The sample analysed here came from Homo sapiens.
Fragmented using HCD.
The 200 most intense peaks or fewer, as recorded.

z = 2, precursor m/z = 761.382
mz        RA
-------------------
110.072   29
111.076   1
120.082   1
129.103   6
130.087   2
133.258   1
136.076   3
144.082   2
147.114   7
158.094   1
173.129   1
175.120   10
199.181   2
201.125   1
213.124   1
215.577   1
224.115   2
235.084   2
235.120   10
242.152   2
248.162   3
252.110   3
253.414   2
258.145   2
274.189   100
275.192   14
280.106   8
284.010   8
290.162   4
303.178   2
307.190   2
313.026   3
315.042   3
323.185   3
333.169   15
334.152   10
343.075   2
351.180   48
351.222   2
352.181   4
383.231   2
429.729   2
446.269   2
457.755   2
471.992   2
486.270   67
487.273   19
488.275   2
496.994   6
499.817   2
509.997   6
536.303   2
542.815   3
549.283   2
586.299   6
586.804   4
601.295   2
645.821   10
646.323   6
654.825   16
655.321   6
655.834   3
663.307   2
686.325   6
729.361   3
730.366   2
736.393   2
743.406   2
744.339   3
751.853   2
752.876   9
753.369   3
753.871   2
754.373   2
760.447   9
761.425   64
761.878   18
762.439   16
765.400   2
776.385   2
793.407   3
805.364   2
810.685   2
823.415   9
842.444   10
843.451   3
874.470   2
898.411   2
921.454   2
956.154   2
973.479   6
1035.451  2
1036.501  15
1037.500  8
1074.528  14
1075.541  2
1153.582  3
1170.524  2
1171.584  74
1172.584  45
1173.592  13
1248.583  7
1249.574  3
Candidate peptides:
* VNHPTMLQDPDVR: 99%
Mods: none; Formula: C64H104N20O21S; Calculated mass: 1520.7406 Da; Intensity explained: 71%; From protein: Sorting nexin-1 (SNX1, Q13596); Protein's organism: Homo sapiens; Precursor neutral mass: 1520.749 Da
Matched peaks: 110.07 imm(H) | 111.08 imm(H)+i | 158.09 y1-17 | 175.12 y1 | 224.12 internal NH-28 | 235.12 internal HP | 242.15 internal LQ | 252.11 internal NH | 274.19 y2 | 275.19 y2+i | 323.19 a3 | 333.17 b3-18 | 334.15 b3-17 | 351.18 b3 | 352.18 b3+i | 486.27 y4 | 487.27 y4+i | 488.28 y4+2i | 549.28 b5 | 586.30 y10^2 | 586.80 y10^2+i | 601.30 y5 | 645.82 y11-18^2 | 646.32 y11-18^2+i | 654.83 y11^2 | 655.32 y11^2+i | 663.31 b6-17 | 686.33 internal PTMLQD | 729.36 y6 | 730.37 y6+i | 752.88 precursor-17^2 | 776.39 b7-17 | 793.41 b7 | 842.44 y7 | 843.45 y7+i | 921.45 b8 | 973.48 y8 | 1036.50 b9 | 1037.50 b9+i | 1074.53 y9 | 1153.58 y10-18 | 1171.58 y10 | 1172.58 y10+i | 1173.59 y10+2i | 1248.58 b11